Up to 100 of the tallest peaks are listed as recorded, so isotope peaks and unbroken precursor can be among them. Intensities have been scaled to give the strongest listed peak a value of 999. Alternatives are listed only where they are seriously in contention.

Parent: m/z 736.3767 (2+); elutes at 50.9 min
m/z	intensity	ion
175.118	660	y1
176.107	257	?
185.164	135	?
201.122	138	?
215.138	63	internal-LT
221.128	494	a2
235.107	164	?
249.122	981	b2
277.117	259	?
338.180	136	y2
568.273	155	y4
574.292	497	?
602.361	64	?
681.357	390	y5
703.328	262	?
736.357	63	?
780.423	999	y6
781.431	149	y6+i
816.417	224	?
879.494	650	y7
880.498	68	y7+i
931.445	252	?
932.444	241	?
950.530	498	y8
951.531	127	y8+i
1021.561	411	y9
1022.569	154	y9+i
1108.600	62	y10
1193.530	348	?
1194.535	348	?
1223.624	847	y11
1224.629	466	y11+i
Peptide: FTDSAAVVLTEYR
Conf.: 0.99
Alternative assignments: -
Modifications: none; Theoretical neutral mass: 1470.7355 Da; Precursor error: +2.3 ppm; Intensity explained: 69%; Bond coverage: 10 of 12; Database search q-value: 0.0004; Precursor neutral mass: 1470.739 Da; Order taken from the database: F1-T2, T10-E11

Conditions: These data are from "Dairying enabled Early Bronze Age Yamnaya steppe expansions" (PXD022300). Sample conditions: organism: Homo sapiens; material: dental calculus (ancient). enzyme=trypsin. Data were collected on Q Exactive HF.